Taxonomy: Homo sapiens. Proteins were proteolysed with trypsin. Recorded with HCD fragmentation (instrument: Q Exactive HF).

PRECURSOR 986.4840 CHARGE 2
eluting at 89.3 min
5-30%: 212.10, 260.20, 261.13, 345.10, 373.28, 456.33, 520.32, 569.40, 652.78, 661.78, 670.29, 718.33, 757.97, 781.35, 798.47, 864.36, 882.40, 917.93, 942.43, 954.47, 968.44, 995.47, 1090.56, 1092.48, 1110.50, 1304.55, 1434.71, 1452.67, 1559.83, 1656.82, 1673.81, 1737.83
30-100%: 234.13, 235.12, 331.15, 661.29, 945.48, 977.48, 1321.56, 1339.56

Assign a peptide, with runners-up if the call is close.
HPNFNGNTLDNDIM(+15.99)LIK
Confidence in the match: confident
Also possible: none

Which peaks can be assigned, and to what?
b2 235.12
y8 977.48
b3-H2O 331.15
b12-H2O 1321.56
b12-H2O^2 661.29
b12 1339.56
b12-NH3^2 661.78
y2 260.20
b12^2 670.29
b10-H2O 1092.48
internal PN 212.10
y5-CH4SO 569.40
b7 781.35
y4 520.32
b8 882.40
b10 1110.50
b9 995.47
b8-H2O 864.36
y3 373.28
internal DND 345.10
y9 1090.56
y15 1737.83
internal IM(+15.99) 261.13
b13 1452.67
y7-CH4SO 798.47

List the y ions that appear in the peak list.
y2, y3, y4, y8, y9 and y15.

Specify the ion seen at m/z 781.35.
It is b7 at m/z 781.35: the first 7 residues (HPNFNGN), charge 1+.

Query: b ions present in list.
b2, b7, b8, b9, b10, b12 and b13.